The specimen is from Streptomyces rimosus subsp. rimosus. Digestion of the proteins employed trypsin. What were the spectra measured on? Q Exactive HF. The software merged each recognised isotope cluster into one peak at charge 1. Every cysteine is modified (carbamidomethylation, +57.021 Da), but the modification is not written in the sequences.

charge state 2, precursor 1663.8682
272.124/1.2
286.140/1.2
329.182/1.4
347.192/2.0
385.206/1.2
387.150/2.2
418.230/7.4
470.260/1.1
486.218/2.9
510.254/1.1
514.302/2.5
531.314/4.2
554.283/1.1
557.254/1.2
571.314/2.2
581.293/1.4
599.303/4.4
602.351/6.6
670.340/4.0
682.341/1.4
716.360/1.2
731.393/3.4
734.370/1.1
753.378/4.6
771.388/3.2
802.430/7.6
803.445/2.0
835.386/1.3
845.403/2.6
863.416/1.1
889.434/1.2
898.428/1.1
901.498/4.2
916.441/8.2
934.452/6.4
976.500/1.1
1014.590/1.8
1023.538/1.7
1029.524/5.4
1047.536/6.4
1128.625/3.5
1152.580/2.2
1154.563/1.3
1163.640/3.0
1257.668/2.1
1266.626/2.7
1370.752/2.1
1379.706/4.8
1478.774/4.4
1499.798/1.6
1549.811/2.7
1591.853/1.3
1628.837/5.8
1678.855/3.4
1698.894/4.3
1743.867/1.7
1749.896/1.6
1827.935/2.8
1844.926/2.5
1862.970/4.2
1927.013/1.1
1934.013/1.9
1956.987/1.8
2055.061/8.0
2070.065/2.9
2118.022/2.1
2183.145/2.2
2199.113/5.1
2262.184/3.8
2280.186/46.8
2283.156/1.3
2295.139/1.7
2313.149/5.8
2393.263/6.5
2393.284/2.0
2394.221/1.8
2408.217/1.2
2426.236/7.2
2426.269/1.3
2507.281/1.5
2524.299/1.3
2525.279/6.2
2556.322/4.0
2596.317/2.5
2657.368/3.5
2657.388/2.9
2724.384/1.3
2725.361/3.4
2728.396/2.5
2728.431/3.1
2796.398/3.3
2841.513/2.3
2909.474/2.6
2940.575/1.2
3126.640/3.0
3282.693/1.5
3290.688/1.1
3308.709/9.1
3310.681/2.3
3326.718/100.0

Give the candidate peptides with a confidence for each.
  AEGEVLATYLPKPLTDEELENLVAEAIAEAK (99%)

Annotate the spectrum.
internal AEA = 272.12, internal GEV = 286.14, y3-H2O = 329.18, y3 = 347.19, internal AEAI = 385.21, b4 = 387.15, y4 = 418.23, internal LENL = 470.26, b5 = 486.22, y5 = 531.31, b6-H2O = 581.29, b6 = 599.30, y6 = 602.35, b7 = 670.34, y7 = 731.39, b8-H2O = 753.38, b8 = 771.39, y8 = 802.43, y9 = 901.50, b9-H2O = 916.44, b9 = 934.45, y10 = 1014.59, b10-H2O = 1029.52, b10 = 1047.54, y11 = 1128.63, y12 = 1257.67, y13 = 1370.75, y14 = 1499.80, y15 = 1628.84, b16 = 1698.89, y16 = 1743.87, b17 = 1827.94, y17 = 1844.93, b18 = 1956.99, y19 = 2055.06, b19 = 2070.07, y20 = 2183.15, b20 = 2199.11, y21-H2O = 2262.18, y21 = 2280.19, b21-H2O = 2295.14, b21 = 2313.15, y22 = 2393.28, b22-H2O = 2408.22, b22 = 2426.24, b23-H2O = 2507.28, b24 = 2596.32, y24 = 2657.39, b25 = 2725.36, y25 = 2728.43, b26 = 2796.40, y26 = 2841.51, y27 = 2940.58, y29 = 3126.64, parent = 3326.72

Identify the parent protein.
Yqey-like protein (SRIMR7_17855, A0ABY3Z136), residues 84 to 114.

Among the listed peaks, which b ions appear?
b4, b5, b6, b7, b8, b9, b10, b16, b17, b18, b19, b20, b21, b22, b24, b25 and b26.